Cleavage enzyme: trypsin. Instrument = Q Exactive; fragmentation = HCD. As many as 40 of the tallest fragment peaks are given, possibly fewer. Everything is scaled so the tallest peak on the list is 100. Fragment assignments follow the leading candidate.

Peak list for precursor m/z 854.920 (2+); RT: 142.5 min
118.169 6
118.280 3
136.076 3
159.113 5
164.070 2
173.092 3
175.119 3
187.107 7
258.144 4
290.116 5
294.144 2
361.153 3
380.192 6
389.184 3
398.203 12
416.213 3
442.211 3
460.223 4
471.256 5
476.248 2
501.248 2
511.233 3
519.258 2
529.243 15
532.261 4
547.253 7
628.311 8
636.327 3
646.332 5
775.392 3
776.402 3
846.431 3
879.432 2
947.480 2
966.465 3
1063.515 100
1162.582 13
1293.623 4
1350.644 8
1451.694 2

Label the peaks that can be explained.
175.12 y1+
636.33 y6+
879.43 y8+
966.47 y9+
1063.52 y10+
532.26 y10++
1162.58 y11+
1293.62 y12+
1350.64 y13+
1451.69 y14+
187.11 b2+
258.14 b3+
416.21 b5+
547.25 b6+
398.20 b5-H2O+
529.24 b6-H2O+
628.31 b7-H2O+
159.11 a2+
519.26 a6+
173.09 int. AT
290.12 int. TGM
361.15 int. ATGM
389.18 int. TGMV

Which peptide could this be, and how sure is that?
SVATGMVPSGWSATTTR
Est. probability: 0.99

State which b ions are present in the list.
b2, b3, b5 and b6.